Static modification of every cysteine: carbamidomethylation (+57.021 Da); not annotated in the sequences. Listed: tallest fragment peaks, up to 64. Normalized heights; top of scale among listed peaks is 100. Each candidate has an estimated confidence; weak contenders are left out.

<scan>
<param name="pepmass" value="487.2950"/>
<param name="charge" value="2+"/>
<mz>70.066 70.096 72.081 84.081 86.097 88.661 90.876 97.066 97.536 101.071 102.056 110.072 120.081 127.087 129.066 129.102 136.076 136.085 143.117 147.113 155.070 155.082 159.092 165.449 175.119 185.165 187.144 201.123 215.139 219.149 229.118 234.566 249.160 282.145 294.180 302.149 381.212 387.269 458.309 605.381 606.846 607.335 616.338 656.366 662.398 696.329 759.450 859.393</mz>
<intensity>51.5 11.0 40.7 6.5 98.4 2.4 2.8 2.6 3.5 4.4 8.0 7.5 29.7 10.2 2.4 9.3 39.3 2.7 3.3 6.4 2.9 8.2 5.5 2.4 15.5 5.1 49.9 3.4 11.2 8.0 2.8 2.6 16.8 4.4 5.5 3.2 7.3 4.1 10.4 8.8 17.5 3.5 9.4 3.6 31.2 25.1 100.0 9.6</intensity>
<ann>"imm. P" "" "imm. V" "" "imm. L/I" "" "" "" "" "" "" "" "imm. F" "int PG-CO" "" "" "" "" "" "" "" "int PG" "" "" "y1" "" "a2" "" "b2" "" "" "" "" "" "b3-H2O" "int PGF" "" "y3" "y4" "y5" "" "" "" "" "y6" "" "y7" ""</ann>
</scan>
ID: TIPGFAVIR 0.99
Modified residues: none
Precursor mass error: -0.2 ppm
Matched intensity: 66%
Bond coverage: 6 of 8
Measured neutral mass: 972.575 Da
Order not shown by the fragments: T1-I2, V7-I8

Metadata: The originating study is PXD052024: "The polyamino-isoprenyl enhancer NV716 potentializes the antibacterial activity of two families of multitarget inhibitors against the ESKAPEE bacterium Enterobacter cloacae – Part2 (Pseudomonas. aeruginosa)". The sample was obtained from Pseudomonas aeruginosa BWHPSA046. Sample details: strain: PAO1; material: total cell lysate; extract: streptavidin enrichment of desthiobiotin-clicked proteins. Proteins were digested with trypsin. The experiment used Q Exactive Plus as its mass spectrometer. Fragments with a clear isotope pattern were recalculated as singly charged ions.